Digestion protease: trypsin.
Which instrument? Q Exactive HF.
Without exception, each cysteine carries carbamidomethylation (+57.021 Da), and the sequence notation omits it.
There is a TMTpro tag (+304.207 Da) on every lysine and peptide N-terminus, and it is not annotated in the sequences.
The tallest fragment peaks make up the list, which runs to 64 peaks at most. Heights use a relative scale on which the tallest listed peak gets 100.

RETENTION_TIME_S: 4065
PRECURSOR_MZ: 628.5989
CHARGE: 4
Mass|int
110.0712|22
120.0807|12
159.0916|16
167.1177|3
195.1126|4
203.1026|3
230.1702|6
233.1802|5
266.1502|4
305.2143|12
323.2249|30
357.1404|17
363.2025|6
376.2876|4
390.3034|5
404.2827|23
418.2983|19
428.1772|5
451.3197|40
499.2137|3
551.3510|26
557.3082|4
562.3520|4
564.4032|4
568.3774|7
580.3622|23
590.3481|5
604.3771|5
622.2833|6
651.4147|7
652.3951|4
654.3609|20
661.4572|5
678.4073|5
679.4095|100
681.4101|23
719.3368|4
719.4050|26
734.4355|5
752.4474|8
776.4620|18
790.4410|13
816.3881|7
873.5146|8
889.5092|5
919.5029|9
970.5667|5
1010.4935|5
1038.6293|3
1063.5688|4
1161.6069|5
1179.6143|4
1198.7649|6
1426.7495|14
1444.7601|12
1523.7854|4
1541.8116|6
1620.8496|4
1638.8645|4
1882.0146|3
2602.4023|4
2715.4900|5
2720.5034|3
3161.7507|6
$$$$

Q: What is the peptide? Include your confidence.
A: {"VFQPPPPPPAPSGDAATEK": 0.99}

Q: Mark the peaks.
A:
* 120.0807 = imm. F
* 167.1177 = internal-PP-CO
* 195.1126 = internal-PP
* 266.1502 = internal-PPA
* 305.2143 = intact tag
* 357.1404 = internal-PSGD
* 363.2025 = internal-PPPA
* 376.2876 = a1
* 404.2827 = b1
* 428.1772 = internal-PSGDA
* 451.3197 = y1
* 499.2137 = internal-PSGDAA
* 551.3510 = b2
* 557.3082 = internal-PPPPPA
* 562.3520 = y2-H2O
* 580.3622 = y2
* 651.4147 = a3
* 679.4095 = b3
* 681.4101 = y3
* 734.4355 = y4-H2O
* 752.4474 = y4
* 776.4620 = b4
* 873.5146 = b5
* 970.5667 = b6
* 1161.6069 = y9-H2O
* 1179.6143 = y9
* 1426.7495 = y12-H2O
* 1444.7601 = y12
* 1541.8116 = y13
* 1620.8496 = y14-H2O
* 1638.8645 = y14

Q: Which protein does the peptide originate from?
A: Neurabin-2 (Ppp1r9b, O35274), residues 250 to 268; it is shared, with other genes numbering 1.

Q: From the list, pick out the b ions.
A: b1, b2, b3, b4, b5 and b6.